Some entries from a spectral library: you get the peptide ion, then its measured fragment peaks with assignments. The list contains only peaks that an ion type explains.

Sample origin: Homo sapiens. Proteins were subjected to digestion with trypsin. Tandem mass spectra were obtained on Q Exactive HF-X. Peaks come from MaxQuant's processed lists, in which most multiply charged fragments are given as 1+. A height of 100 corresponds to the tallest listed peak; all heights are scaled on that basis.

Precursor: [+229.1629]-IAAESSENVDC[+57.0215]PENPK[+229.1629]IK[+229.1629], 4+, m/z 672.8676
<peaks>
(102.055 18) (immonium E)
(133.043 8) (immonium C(cam))
(227.102 5) (int. PE)
(230.170 32) (intact tag)
(276.064 5) (int. DC[+57.0215])
(341.145 7) (int. PEN)
(343.254 9) (b1)
(376.275 25) (y1)
(414.291 12) (b2)
(485.328 22) (b3)
(489.359 7) (y2)
(614.371 35) (b4)
(683.393 10) (b5-H2O)
(701.404 19) (b5)
(770.425 25) (b6-H2O)
(788.434 16) (b6)
(917.478 22) (b7)
(943.671 60) (y4)
(1031.520 22) (b8)
(1057.713 33) (y5)
(1130.588 9) (b9)
(1186.755 13) (y6)
(1283.808 100) (y7)
(1443.839 46) (y8)
(1558.867 58) (y9)
(1657.931 7) (y10)
</peaks>
How sure: very high

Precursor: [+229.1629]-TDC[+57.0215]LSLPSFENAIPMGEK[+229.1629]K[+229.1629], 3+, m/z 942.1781
<peaks>
(120.081 12) (immonium F)
(157.097 3) (int. PS-CO)
(158.092 2) (int. NA-CO)
(167.082 5) (int. PS-H2O)
(185.092 6) (int. PS)
(186.087 2) (int. NA)
(226.082 2) (int. EN-H2O)
(230.170 26) (intact tag)
(244.093 2) (int. EN)
(277.118 5) (int. FE)
(314.150 7) (int. PSF-H2O)
(315.130 2) (int. ENA)
(331.217 2) (b1)
(332.161 4) (int. PSF)
(376.276 6) (y1)
(391.162 2) (int. FEN)
(446.245 13) (b2)
(461.203 14) (int. PSFE)
(544.331 2) (int. GEK[+229.1629])
(575.247 7) (int. PSFEN)
(578.282 1) (a3)
(606.276 9) (b3)
(646.284 9) (int. PSFENA)
(691.366 6) (a4)
(719.361 11) (b4)
(733.534 10) (y2)
(772.424 3) (int. PMGEK[+229.1629])
(778.396 4) (a5)
(788.382 22) (b5-H2O)
(806.392 39) (b5)
(891.483 12) (a6)
(901.466 20) (b6-H2O)
(919.477 49) (b6)
(919.593 9) (y4)
(1050.638 5) (y5)
(1085.551 3) (b8-H2O)
(1103.561 6) (b8)
(1129.682 2) (y6-H2O)
(1147.692 100) (y6)
(1232.616 3) (b9-H2O)
(1250.624 1) (b9)
(1260.774 6) (y7)
(1379.668 3) (b10)
(1493.711 2) (b11)
(1564.750 4) (b12)
</peaks>
How sure: very high

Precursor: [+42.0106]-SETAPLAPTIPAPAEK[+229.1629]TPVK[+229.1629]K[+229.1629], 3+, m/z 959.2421
<peaks>
(102.055 2) (a1)
(169.097 3) (int. AP)
(171.113 1) (int. PT-CO)
(181.097 4) (int. PT-H2O)
(183.149 7) (int. PL-CO)
(199.108 3) (int. PT)
(211.144 11) (int. PL)
(230.170 9) (intact tag)
(241.082 5) (b2-H2O)
(252.134 2) (int. TAP-H2O)
(259.093 3) (b2)
(270.145 2) (int. TAP)
(282.182 16) (int. APL)
(294.181 6) (int. PTI-H2O)
(312.192 2) (int. PTI)
(332.145 1) (a3)
(342.130 35) (b3-H2O)
(360.140 7) (b3)
(376.276 3) (y1)
(383.230 1) (int. TAPL)
(413.166 26) (b4-H2O)
(431.177 8) (b4)
(480.281 2) (int. PLAPT)
(528.231 4) (b5)
(733.534 1) (y2)
(823.488 1) (int. PAPAEK[+229.1629])
(929.655 8) (y4)
(1030.700 2) (y5)
(1387.960 2) (y6)
(1685.094 37) (y9)
(1756.128 5) (y10)
(1853.183 100) (y11)
(1966.267 7) (y12)
(2146.358 2) (y14-H2O)
(2164.368 46) (y14)
(2235.401 5) (y15)
(2445.539 3) (y17)
</peaks>
How sure: very high

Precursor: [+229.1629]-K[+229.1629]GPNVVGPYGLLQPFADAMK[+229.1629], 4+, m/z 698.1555
<peaks>
(101.071 9) (immonium Q)
(120.081 31) (immonium F)
(136.076 10) (immonium Y)
(212.103 4) (int. PN)
(217.133 12) (int. PF-CO)
(230.170 24) (intact tag)
(242.150 5) (int. LQ)
(245.129 10) (int. PF)
(316.165 3) (int. PFA)
(318.145 4) (int. GPY)
(376.276 33) (y1)
(431.192 5) (int. PFAD)
(507.316 15) (y2)
(578.353 13) (y3)
(693.380 11) (y4)
(764.417 13) (y5)
(911.486 6) (y6)
(954.615 12) (b5)
(1008.539 24) (y7)
(1053.683 28) (b6)
(1110.704 42) (b7)
(1342.825 14) (a9)
(1370.821 21) (b9)
(1427.842 100) (b10)
(1512.931 14) (a11)
(1540.926 41) (b11)
(1654.013 7) (b12)
</peaks>
How sure: very high

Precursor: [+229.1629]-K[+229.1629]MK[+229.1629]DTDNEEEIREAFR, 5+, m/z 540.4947
<peaks>
(102.055 13) (immonium E)
(112.087 6) (immonium R-NH3)
(120.081 14) (immonium F)
(158.092 7) (y1-NH3)
(175.119 25) (y1)
(230.170 27) (intact tag)
(305.161 5) (y2-NH3)
(322.187 43) (y2)
(522.267 13) (y4)
(537.094 6) (prec-NH3^5)
(537.292 5) (prec-NH3^5 M+1)
(661.340 20) (y5-NH3)
(774.426 8) (y6-NH3)
(791.452 100) (y6)
(920.494 13) (y7)
(1049.538 16) (y8)
(1190.753 54) (b4)
(1292.623 29) (y10)
(1406.829 52) (b6)
(1508.698 22) (y12)
(1520.873 25) (b7)
(1621.919 19) (a8)
(1649.914 41) (b8)
(1750.961 12) (a9)
(1778.957 42) (b9)
(1880.003 5) (a10)
(1907.999 34) (b10)
(2112.022 6) (y15)
(2160.162 8) (b12-NH3)
(2306.229 8) (b13)
(2349.265 5) (a14)
(2377.267 8) (b14)
</peaks>
How sure: very high